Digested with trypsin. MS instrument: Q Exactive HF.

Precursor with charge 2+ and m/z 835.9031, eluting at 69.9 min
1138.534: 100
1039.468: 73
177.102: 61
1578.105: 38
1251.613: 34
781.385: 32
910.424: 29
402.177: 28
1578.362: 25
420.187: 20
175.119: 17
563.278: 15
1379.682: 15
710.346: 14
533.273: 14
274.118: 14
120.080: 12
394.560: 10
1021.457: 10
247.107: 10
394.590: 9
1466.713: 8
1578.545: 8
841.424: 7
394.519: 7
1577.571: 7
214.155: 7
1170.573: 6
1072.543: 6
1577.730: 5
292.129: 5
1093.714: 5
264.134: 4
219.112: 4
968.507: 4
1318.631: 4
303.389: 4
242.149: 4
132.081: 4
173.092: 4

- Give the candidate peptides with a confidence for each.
  - (+57.02)-FSQIVEEAFGTTER - 0.85

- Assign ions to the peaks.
  imm F = 120.08, y1+ = 175.12, a1+ = 177.10, internal QI-CO = 214.16, internal AF = 219.11, internal QI = 242.15, a2+ = 264.13, b2-H2O+ = 274.12, b2+ = 292.13, b3-H2O+ = 402.18, b3+ = 420.19, b4+ = 533.27, y5+ = 563.28, y6+ = 710.35, y7+ = 781.39, y8+ = 910.42, y9-H2O+ = 1021.46, y9+ = 1039.47, y10+ = 1138.53, y11+ = 1251.61, y12+ = 1379.68, y13+ = 1466.71

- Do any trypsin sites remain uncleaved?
  None present.

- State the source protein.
  Sh3 domain grb2-like protein B1 (Endophilin B1) (G4V6X1), residues 17 to 30; number of other genes with the same peptide: 1.